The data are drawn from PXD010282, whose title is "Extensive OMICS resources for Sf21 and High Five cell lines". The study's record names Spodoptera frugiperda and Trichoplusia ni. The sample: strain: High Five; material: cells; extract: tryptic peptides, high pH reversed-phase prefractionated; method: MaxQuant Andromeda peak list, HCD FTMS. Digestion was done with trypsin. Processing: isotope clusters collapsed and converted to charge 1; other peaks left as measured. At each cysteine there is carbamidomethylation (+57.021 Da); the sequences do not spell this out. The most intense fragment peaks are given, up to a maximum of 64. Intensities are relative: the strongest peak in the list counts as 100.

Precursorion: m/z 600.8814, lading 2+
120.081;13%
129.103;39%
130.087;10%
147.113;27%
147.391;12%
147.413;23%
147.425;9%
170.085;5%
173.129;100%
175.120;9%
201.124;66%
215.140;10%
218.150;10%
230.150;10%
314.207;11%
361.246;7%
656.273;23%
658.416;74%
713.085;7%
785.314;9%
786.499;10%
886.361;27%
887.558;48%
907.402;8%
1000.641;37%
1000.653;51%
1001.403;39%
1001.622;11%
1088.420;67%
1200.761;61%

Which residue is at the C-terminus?
K = lysine.

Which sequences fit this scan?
{"TVLTKPSLTIK": "high, 99%"}

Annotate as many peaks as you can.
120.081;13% unassigned
129.103;39% y1-H2O
130.087;10% y1-NH3
147.113;27% y1
147.391;12% unassigned
147.413;23% unassigned
147.425;9% unassigned
170.085;5% unassigned
173.129;100% a2
175.120;9% unassigned
201.124;66% b2
215.140;10% internal LT
218.150;10% unassigned
230.150;10% internal TK
314.207;11% b3
361.246;7% y3
656.273;23% unassigned
658.416;74% y6
713.085;7% unassigned
785.314;9% unassigned
786.499;10% unassigned
886.361;27% unassigned
887.558;48% y8
907.402;8% unassigned
1000.641;37% y9
1000.653;51% unassigned
1001.403;39% unassigned
1001.622;11% unassigned
1088.420;67% unassigned
1200.761;61% precursor

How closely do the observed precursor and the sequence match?
The calculated m/z is 600.8817, so the error is -0.6 ppm.

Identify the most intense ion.
The identity of the m/z 173.129 peak is a2: the first 2 residues (TV), charge 1+, minus CO.

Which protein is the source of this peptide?
Integral membrane protein 2 (LOC126912209, A0A9R0F2B7, Spodoptera frugiperda), residues 42 to 52 (other genes whose proteins hold it: 3).